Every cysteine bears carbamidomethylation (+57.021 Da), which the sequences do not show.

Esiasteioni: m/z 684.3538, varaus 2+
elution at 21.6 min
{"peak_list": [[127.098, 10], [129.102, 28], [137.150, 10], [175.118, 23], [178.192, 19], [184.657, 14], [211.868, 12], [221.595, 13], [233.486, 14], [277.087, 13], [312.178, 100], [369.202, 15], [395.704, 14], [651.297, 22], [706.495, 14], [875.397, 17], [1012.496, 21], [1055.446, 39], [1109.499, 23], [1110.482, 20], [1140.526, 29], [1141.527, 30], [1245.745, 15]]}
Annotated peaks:
y1: 175.118
y2: 312.178
y3: 369.202
y10: 1140.526
y10 iso1: 1141.527
Proposed peptide: KVETGQIENGHR
Certainty: 90%
Modifications: none
Calculated monoisotopic mass: 1366.6953 Da
Cleavages seen: 4 of 11
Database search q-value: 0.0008
Protein match: Tetratricopeptide repeat protein 17 (TTC17, Q96AE7)
Location: 859-870
Organism: Homo sapiens
Precursor neutral mass: 1366.693 Da
Order not shown by the fragments: K1-V2, E3-N9

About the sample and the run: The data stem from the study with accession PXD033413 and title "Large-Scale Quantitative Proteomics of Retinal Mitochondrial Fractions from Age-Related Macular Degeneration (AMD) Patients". Species: Homo sapiens. The sample: material: retinal pigment epithelium, organelle-enriched fraction; clinical group: no AMD (Minnesota Grading System stage 1). Proteins were digested with trypsin. Acquisition instrument: Orbitrap Fusion Lumos.